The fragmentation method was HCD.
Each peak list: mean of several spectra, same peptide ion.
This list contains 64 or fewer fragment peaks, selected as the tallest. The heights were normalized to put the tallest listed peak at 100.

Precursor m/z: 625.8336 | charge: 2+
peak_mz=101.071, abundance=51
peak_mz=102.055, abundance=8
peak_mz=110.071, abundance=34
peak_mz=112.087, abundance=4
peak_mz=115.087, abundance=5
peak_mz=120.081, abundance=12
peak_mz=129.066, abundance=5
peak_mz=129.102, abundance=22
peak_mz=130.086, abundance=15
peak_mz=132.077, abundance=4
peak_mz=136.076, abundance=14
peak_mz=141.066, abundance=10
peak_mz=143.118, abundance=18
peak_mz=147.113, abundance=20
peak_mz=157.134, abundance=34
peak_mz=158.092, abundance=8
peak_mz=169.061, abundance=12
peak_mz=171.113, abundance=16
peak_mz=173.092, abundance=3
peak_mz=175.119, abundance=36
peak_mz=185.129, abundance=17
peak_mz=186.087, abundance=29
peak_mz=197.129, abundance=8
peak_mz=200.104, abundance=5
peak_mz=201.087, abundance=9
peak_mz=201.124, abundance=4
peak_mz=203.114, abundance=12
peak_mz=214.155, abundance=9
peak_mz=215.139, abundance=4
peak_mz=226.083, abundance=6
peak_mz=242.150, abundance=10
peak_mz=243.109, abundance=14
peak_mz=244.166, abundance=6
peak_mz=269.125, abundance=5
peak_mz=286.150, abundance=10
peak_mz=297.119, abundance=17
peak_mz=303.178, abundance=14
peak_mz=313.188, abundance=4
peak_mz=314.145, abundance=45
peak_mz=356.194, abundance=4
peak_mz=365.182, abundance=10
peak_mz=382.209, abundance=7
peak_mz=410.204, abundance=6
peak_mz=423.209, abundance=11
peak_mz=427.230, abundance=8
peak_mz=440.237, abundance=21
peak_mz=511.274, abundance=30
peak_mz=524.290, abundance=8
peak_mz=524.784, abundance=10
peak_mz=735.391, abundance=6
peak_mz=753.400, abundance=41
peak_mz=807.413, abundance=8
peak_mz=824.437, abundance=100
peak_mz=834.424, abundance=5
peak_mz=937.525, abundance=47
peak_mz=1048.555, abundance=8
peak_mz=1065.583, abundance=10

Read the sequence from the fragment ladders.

The uncharged mass of the precursor at m/z 625.8336 (2+) is 1249.653 Da.

y series, C-terminal residue first, counted from water plus a proton (19.018):
y1 175.119: +156.101 = R
y2 303.178: +128.059 = Q
y3 440.237: +137.059 = H
y4 511.274: +71.037 = A
y6 753.400: +242.126 = a gap (could be E + L/I, or K + N, in either order)
y7 824.437: +71.037 = A
y8 937.525: +113.088 = L/I
y9 1065.583: +128.058 = Q
MH+ - last y ion: 185.08 = a gap (could be A + N, or G + Q, in either order)

Reading from the N-terminal end, the b series starts at a proton (1.007):
b2 186.087: +185.080 = a gap (could be A + N, or G + Q, in either order)
b3 314.145: +128.058 = Q
b4 427.230: +113.085 = L/I

Result: [185.080 Da]QLA[242.126 Da]AHQR, incomplete where a mass is shown. L = Leu or Ile.

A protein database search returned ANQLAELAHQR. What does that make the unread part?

185.080: AN, 185.080 by calculation
242.126: EL, 242.127 by calculation
Peptide mass: 1249.653 Da (calculated).

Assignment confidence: high, 99%
Assigned peaks: imm. Q at 101.071, imm. E at 102.055, imm. H at 110.071, imm. R-NH3 at 112.087, int. LA-CO at 157.134, a2 at 158.092, b2-NH3 at 169.061, int. AE-CO at 173.092, y1 at 175.119, int. LA at 185.129, b2 at 186.087, int. AE at 201.087, int. QL-CO at 214.155, int. QL at 242.150, int. NQ at 243.109, a3 at 286.150, b3-NH3 at 297.119, y2 at 303.178, int. QLA at 313.188, b3 at 314.145, int. NQL at 356.194, b4-NH3 at 410.204, y3-NH3 at 423.209, b4 at 427.230, y3 at 440.237, y4 at 511.274, y9-H2O++ at 524.290, y9-NH3++ at 524.784, y6-H2O at 735.391, y6 at 753.400, y7-NH3 at 807.413, y7 at 824.437, y8 at 937.525, y9-NH3 at 1048.555, y9 at 1065.583